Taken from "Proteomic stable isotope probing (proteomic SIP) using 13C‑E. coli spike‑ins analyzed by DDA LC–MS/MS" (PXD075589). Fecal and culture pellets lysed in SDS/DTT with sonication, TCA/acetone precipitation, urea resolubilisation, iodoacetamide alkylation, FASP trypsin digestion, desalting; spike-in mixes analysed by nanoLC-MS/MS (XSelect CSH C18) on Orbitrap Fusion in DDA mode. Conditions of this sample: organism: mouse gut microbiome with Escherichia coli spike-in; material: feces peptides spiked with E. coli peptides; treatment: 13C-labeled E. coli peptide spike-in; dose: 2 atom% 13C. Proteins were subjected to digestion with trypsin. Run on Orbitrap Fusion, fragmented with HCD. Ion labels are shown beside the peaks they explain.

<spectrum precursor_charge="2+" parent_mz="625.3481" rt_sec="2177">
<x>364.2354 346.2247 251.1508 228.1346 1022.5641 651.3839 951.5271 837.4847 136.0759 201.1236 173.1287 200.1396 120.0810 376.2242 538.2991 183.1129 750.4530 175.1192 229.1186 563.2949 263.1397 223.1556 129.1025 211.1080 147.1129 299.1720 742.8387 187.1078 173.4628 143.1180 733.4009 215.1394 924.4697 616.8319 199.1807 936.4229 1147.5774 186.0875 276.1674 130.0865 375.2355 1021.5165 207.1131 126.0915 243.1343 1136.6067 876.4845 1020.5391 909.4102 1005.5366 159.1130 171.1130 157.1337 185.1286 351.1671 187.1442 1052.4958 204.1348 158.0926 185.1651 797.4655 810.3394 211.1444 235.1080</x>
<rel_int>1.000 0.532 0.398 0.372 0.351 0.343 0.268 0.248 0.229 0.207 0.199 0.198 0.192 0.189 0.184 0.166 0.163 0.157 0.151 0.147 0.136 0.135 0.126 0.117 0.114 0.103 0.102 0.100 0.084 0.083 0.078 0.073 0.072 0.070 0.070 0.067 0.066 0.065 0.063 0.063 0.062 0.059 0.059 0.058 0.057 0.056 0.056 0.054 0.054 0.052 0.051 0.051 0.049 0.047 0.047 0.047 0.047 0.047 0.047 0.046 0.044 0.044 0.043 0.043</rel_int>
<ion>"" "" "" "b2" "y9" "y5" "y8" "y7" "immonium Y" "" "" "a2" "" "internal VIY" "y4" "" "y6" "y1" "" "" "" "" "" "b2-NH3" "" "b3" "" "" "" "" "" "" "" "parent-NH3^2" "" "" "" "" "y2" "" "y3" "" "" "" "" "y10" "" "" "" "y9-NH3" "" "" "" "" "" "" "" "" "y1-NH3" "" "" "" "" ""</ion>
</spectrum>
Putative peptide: LNANSVIYVTR
How sure: 99%
Next best: none
Modifications: none
Molecular formula: C55H92N16O17
Calculated mass: 1248.6826 Da
Share of listed intensity explained: 38%
Backbone bonds with an ion: 10 of 10
Measured neutral mass: 1248.682 Da
Residues whose order the peaks leave open: none